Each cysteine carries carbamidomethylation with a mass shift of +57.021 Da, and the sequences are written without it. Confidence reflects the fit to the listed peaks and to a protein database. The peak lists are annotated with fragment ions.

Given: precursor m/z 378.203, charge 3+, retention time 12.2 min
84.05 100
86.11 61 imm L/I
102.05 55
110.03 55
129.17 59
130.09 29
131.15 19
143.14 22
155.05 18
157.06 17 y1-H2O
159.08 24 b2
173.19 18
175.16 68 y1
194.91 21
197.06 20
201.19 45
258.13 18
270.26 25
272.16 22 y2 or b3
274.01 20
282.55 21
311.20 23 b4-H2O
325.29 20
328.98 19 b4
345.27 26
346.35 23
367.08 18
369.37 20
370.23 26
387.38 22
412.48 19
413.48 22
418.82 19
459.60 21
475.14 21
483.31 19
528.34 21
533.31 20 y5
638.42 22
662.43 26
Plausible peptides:
- SALGLSASSSPR, probability 0.80
- LSAAQEETKR, probability 0.10
Measured neutral mass: 1131.587 Da

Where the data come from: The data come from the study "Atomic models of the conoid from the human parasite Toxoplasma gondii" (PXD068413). Sample source (organism): Toxoplasma gondii. Peptides were produced with trypsin as the protease. Source instrument: Orbitrap Eclipse. Fragment m/z values are accurate only to about 0.5.